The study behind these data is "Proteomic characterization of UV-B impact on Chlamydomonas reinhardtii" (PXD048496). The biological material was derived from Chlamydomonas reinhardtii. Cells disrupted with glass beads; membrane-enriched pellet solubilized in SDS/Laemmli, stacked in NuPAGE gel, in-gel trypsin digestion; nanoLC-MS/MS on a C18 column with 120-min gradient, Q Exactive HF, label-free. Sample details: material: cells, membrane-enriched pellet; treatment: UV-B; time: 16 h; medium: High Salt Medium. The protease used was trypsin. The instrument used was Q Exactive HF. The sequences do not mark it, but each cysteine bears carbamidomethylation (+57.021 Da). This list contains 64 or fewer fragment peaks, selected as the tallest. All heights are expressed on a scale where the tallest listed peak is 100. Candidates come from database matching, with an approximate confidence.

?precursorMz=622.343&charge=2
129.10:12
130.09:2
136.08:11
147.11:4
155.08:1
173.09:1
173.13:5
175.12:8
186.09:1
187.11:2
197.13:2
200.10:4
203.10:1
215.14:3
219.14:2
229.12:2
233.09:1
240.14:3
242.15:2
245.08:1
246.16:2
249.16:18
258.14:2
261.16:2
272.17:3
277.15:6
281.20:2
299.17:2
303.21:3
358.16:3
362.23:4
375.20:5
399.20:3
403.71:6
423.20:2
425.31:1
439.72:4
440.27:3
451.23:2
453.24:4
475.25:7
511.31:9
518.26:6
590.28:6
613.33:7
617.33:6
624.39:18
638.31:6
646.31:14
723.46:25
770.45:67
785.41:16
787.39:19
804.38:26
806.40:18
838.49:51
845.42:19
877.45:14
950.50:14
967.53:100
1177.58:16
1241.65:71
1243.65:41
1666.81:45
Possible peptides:
- YLEDVIAHKR, 0.99
Molecular formula: C56H90N16O16
Intensity explained: 36%
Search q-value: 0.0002
Protein's organism: Chlamydomonas reinhardtii
Measured neutral mass: 1242.671 Da
Peak identities:
m/z 967.53: y8
m/z 838.49: y7
m/z 723.46: y6
m/z 624.39: y5
m/z 249.16: a2
m/z 950.50: y8-NH3
m/z 136.08: imm Y
m/z 511.31: y4
m/z 175.12: y1
m/z 613.33: parent-H2O²⁺
m/z 277.15: b2
m/z 362.23: y6²⁺
m/z 440.27: y3
m/z 358.16: int LED
m/z 303.21: y2